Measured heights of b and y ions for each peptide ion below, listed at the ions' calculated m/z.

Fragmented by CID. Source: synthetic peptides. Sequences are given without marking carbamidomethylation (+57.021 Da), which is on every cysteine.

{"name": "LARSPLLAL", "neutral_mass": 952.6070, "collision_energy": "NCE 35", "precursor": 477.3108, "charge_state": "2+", "mz_array": [185.128, 203.139, 263.161, 316.223, 319.703, 341.230, 376.245, 385.250, 411.763, 420.769, 428.262, 429.307, 525.314, 526.360, 613.392, 638.398, 751.482, 769.493, 822.520, 840.530], "intensity_array": [2.18, 12.51, 0.07, 2.36, 0.63, 1.58, 10.31, 2.54, 100.00, 2.13, 0.88, 0.21, 0.55, 0.61, 0.72, 7.15, 27.44, 0.86, 9.06, 0.43], "ion": ["b2", "y2", "b5++", "y3", "b6++", "b3", "b7++", "y7++", "b8++", "y8++", "b4", "y4", "b5", "y5", "y6", "b6", "b7", "y7", "b8", "y8"]}

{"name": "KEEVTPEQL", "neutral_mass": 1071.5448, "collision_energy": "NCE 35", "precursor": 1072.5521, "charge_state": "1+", "mz_array": [387.187, 389.203, 486.256, 587.304, 684.356, 686.372, 813.399, 815.415, 941.457, 944.457], "intensity_array": [2.08, 0.90, 47.24, 100.00, 3.74, 3.63, 34.03, 3.20, 53.56, 4.97], "ion": ["b3", "y3", "y4", "y5", "b6", "y6", "b7", "y7", "b8", "y8"]}

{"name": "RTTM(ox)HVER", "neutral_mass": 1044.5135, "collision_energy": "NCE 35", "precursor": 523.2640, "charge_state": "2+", "mz_array": [175.119, 253.623, 258.156, 304.162, 322.153, 344.166, 359.204, 394.690, 403.230, 445.213, 506.239, 540.289, 643.298, 742.366, 788.372, 871.409, 889.420], "intensity_array": [54.25, 1.10, 2.18, 7.13, 43.77, 0.84, 3.11, 2.91, 1.40, 2.34, 50.00, 1.38, 1.29, 19.57, 5.46, 100.00, 22.72], "ion": ["y1", "b4++", "b2", "y2", "b5++", "y5++", "b3", "y6++", "y3", "y7++", "b4", "y4", "b5", "b6", "y6", "b7", "y7"]}

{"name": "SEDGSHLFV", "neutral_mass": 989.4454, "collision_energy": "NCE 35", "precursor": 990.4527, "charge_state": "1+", "mz_array": [332.109, 389.130, 476.162, 515.298, 602.330, 613.221, 659.351, 726.305, 774.378, 873.374, 903.421], "intensity_array": [0.09, 0.21, 0.11, 6.09, 0.99, 19.73, 9.99, 100.00, 9.39, 85.99, 0.25], "ion": ["b3", "b4", "b5", "y4", "y5", "b6", "y6", "b7", "y7", "b8", "y8"]}

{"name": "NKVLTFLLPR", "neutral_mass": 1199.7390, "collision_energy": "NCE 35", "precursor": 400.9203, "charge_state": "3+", "mz_array": [122.076, 136.589, 175.119, 193.132, 228.152, 243.145, 249.674, 272.172, 278.676, 323.208, 342.214, 352.211, 373.732, 385.256, 408.753, 430.274, 455.298, 465.295, 498.340, 513.821, 543.855, 556.345, 645.408, 703.414, 746.456, 816.498, 929.582], "intensity_array": [0.07, 0.84, 3.80, 7.68, 1.05, 5.44, 28.44, 57.37, 9.69, 45.36, 2.39, 25.44, 7.93, 100.00, 21.36, 1.01, 5.82, 37.70, 56.93, 1.10, 5.97, 29.08, 9.29, 40.48, 0.46, 10.24, 0.47], "ion": ["b2++", "y2++", "y1", "y3++", "b4++", "b2", "y4++", "y2", "b5++", "y5++", "b3", "b6++", "y6++", "y3", "b7++", "y7++", "b4", "b8++", "y4", "b9++", "y9++", "b5", "y5", "b6", "y6", "b7", "b8"]}

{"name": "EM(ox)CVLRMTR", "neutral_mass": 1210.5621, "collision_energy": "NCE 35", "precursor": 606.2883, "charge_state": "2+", "mz_array": [175.119, 276.167, 277.085, 282.158, 388.234, 403.188, 407.207, 437.116, 468.709, 541.767, 563.308, 649.268, 676.392, 775.461, 805.370, 935.491, 936.410, 1037.458, 1082.527], "intensity_array": [3.00, 3.78, 0.95, 0.61, 0.49, 12.82, 0.76, 0.79, 3.84, 100.00, 7.86, 0.16, 6.20, 2.62, 0.30, 2.05, 1.26, 9.90, 1.83], "ion": ["y1", "y2", "b2", "y4++", "y6++", "b6++", "y3", "b3", "b7++", "y8++", "y4", "b5", "y5", "y6", "b6", "y7", "b7", "b8", "y8"]}

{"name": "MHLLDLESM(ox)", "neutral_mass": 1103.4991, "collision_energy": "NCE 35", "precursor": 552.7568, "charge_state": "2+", "mz_array": [166.053, 248.141, 253.085, 269.107, 305.655, 362.197, 382.128, 382.191, 470.234, 487.237, 495.212, 495.275, 610.239, 610.302, 723.323, 723.386, 836.407, 852.428, 939.460, 973.466], "intensity_array": [16.77, 0.47, 70.36, 8.21, 0.61, 0.37, 28.56, 28.56, 11.48, 1.56, 36.77, 36.77, 42.80, 42.80, 51.42, 51.42, 3.95, 100.00, 53.61, 0.45], "ion": ["y1", "b4++", "y2", "b2", "b5++", "b6++", "y3", "b3", "b8++", "y8++", "y4", "b4", "y5", "b5", "y6", "b6", "y7", "b7", "b8", "y8"]}

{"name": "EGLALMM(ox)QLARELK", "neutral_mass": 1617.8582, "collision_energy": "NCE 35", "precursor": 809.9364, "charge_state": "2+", "mz_array": [260.197, 300.155, 371.193, 389.239, 429.264, 484.277, 502.781, 545.341, 568.302, 615.820, 616.378, 624.844, 660.362, 680.342, 716.904, 729.462, 736.884, 745.415, 762.352, 857.520, 890.411, 1003.495, 1004.556, 1074.532, 1135.596, 1230.633, 1248.680, 1319.717, 1359.676, 1472.760, 1489.823], "intensity_array": [17.76, 5.40, 24.01, 8.81, 2.81, 8.86, 4.54, 33.52, 4.27, 48.51, 67.43, 20.95, 22.56, 100.00, 11.27, 27.32, 11.16, 70.36, 5.32, 27.76, 5.94, 16.54, 35.18, 13.77, 47.56, 22.25, 17.27, 4.46, 70.56, 54.93, 1.88], "ion": ["y2", "b3", "b4", "y3", "y7++", "b5", "y8++", "y4", "y9++", "b11++", "y5", "y10++", "y11++", "b12++", "y12++", "y6", "b13++", "y13++", "b7", "y7", "b8", "b9", "y8", "b10", "y9", "b11", "y10", "y11", "b12", "b13", "y13"]}

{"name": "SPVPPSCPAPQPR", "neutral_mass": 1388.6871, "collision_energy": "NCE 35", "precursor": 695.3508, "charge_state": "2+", "mz_array": [272.172, 284.160, 333.190, 381.213, 400.230, 413.205, 456.721, 478.266, 497.283, 505.248, 553.774, 565.298, 568.320, 603.308, 651.835, 665.373, 725.329, 822.381, 825.404, 893.419, 912.436, 990.471, 1009.488, 1106.541, 1118.530, 1205.609, 1215.583], "intensity_array": [0.41, 1.79, 0.06, 0.36, 0.05, 0.08, 0.07, 0.08, 1.12, 1.13, 100.00, 0.49, 0.09, 7.86, 0.42, 3.19, 1.13, 0.05, 0.97, 0.90, 0.43, 0.07, 4.36, 13.83, 0.75, 0.78, 0.08], "ion": ["y2", "b3", "y6++", "b4", "y3", "y7++", "y8++", "b5", "y4", "y9++", "y10++", "b6", "y5", "y11++", "y12++", "y6", "b7", "b8", "y7", "b9", "y8", "b10", "y9", "y10", "b11", "y11", "b12"]}

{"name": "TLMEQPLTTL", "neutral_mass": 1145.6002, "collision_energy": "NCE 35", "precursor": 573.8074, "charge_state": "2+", "mz_array": [215.139, 233.150, 334.197, 346.180, 447.281, 475.222, 544.334, 603.281, 672.393, 700.333, 801.435, 813.417, 914.465, 932.476, 1015.513], "intensity_array": [6.89, 18.66, 14.81, 6.55, 2.94, 14.97, 100.00, 67.58, 14.43, 1.30, 3.62, 20.42, 26.07, 1.15, 18.54], "ion": ["b2", "y2", "y3", "b3", "y4", "b4", "y5", "b5", "y6", "b6", "y7", "b7", "b8", "y8", "b9"]}

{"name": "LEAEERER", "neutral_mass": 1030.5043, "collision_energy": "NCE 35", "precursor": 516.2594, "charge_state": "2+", "mz_array": [175.119, 243.134, 295.156, 304.162, 314.171, 359.678, 395.196, 429.204, 443.214, 459.717, 460.263, 572.256, 589.305, 718.348, 728.357, 789.385, 857.400, 918.428], "intensity_array": [17.66, 8.45, 22.49, 9.06, 9.88, 4.38, 100.00, 3.81, 7.92, 29.35, 29.35, 13.64, 9.09, 4.14, 8.68, 7.61, 21.69, 1.47], "ion": ["y1", "b2", "y4++", "y2", "b3", "y5++", "y6++", "b7++", "b4", "y7++", "y3", "b5", "y4", "y5", "b6", "y6", "b7", "y7"]}